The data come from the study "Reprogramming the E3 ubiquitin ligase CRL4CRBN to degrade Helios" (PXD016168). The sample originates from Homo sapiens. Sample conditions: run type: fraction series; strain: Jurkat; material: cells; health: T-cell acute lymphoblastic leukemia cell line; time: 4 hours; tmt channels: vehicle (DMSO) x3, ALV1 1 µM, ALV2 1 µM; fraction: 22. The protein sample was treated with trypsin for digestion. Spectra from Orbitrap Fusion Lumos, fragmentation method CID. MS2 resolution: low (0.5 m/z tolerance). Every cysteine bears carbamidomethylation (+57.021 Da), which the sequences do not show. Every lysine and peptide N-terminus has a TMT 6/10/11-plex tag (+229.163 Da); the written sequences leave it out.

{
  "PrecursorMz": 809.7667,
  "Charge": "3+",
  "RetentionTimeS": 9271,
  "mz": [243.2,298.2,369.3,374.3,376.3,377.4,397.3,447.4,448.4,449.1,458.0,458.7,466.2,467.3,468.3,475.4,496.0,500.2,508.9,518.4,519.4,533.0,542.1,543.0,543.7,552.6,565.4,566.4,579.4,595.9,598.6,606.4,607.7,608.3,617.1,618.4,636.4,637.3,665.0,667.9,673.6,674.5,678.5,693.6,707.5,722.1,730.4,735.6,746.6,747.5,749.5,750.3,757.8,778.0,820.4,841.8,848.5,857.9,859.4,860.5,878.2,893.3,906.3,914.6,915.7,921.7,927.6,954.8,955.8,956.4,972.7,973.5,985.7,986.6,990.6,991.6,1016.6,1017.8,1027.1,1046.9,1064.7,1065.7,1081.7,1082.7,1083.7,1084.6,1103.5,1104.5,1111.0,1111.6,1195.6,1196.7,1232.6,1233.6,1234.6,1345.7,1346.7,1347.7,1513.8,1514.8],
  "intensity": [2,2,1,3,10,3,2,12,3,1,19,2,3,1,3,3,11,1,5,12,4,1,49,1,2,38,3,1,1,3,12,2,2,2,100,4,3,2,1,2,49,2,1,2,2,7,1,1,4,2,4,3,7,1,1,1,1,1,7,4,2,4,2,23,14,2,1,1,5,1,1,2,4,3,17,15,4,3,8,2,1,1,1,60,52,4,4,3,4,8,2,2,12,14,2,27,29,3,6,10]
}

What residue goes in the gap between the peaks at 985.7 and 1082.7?
That is a gap of 97.0, so it matches proline (P) (residue mass 97.1).

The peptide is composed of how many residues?
It contains 18 residues.

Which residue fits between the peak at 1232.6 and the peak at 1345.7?
Observed difference: 113.1. Matching residue: leucine or isoleucine (L/I). Residue mass: 113.1.

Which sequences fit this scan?
1. QQDEEMLELPAPAEVAAK (prob. 0.99)

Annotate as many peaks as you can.
y1 +K 376.3, y2 +A 447.4, y3 +A 518.4, y5 +EV 746.6, y7 +PA 914.6, y7^2 458.0, y8 +A 985.7, y9 +P 1082.7, y9^2 542.1, y10^2 +L 598.6, b5 859.4, b6 +M 990.6, b6^2 496.0, b7 +L 1103.5, b7^2 552.6, b8 +E 1232.6, b8^2 617.1, b9 +L 1345.7, b9^2 673.6, b10^2 +P 722.1, b11 +A 1513.8, b2-18 468.3, b6-17 973.5, y1 isotope 377.4, y2 isotope 448.4, y3 isotope 519.4, y5 isotope 747.5, b5 isotope 860.5, y7 isotope 915.7, y8 isotope 986.6, y9 isotope 1083.7, b7 isotope 1104.5

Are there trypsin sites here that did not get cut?
Missed cleavages: none.